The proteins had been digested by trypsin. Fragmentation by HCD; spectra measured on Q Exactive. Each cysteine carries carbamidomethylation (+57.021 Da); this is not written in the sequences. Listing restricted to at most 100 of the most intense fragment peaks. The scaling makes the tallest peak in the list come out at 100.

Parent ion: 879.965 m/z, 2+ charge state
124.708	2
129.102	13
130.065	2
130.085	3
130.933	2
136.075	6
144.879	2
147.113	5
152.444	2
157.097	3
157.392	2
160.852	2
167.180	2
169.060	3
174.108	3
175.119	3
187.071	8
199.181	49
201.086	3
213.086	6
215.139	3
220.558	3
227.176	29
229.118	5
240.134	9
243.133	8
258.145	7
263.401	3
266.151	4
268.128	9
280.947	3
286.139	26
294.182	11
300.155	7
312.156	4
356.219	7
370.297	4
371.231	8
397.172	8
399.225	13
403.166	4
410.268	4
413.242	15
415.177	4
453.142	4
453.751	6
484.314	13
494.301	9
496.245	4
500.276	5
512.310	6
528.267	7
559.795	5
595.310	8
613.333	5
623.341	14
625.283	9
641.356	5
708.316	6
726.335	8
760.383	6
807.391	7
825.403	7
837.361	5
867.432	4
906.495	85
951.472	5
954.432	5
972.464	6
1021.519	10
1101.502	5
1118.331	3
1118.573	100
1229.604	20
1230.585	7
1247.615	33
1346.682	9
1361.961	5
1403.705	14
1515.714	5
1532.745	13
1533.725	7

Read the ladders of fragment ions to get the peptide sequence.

Neutral precursor mass: 1757.915 Da, from m/z 879.965 at charge 2+.

y series, read from the C-terminus, starting from water plus a proton (19.018):
y1 147.113: +128.095 = K
y2 294.182: +147.069 = F
y4 494.301: +200.119 = possibly L/I + S, or T + V
y5 623.341: +129.040 = E
y ion 906.495: +283.154 = a gap that this step does not resolve
y ion 1021.519: +115.024 = D
y ion 1118.573: +97.054 = P
y ion 1247.615: +129.042 = E
y ion 1346.682: +99.067 = V
y ion 1403.705: +57.023 = G
y ion 1532.745: +129.040 = E
What is left from the last y ion to MH+: 226.18 = a mass that would fit L/I + L/I

Take a proton (1.007) as the start and read the b series from the N-terminus:
b2 227.176: +226.169 = a mass that would fit L/I + L/I
b3 356.219: +129.043 = E
b4 413.242: +57.023 = G
b5 512.310: +99.068 = V
b6 641.356: +129.046 = E

These singly charged ions give only part of the sequence: [gap 226.169]EGVEPD[gap 283.154]E[gap 200.119]FK.

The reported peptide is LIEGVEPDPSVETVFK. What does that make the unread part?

The gap of 226.169 is LI, calculated 226.168.
The gap of 283.154 is PSV, calculated 283.153.
The gap of 200.119 is TV, calculated 200.116.
Peptide mass: 1757.909 Da (calculated).

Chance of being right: 99%
Matched peaks: 129.10 y1-H2O, 130.09 y1-NH3, 147.11 y1, 157.10 internal GV, 169.06 internal EG-H2O, 187.07 internal EG, 199.18 a2, 213.09 internal PD, 215.14 internal IE-CO, 227.18 b2, 229.12 internal VE, 243.13 internal IE, 268.13 internal EGV-H2O, 286.14 internal EGV, 294.18 y2, 300.16 internal IEG, 356.22 b3, 397.17 internal PDPS, 399.23 internal IEGV, 413.24 b4, 453.75 y8 2+, 484.31 a5, 494.30 y4, 496.25 internal PDPSV, 512.31 b5, 559.80 y10 2+, 623.34 y5, 625.28 internal PDPSVE, 641.36 b6, 906.50 y8, 1021.52 y9, 1118.57 y10, 1229.60 y11-H2O, 1230.59 y11-NH3, 1247.62 y11, 1346.68 y12, 1403.71 y13, 1515.71 y14-NH3, 1532.75 y14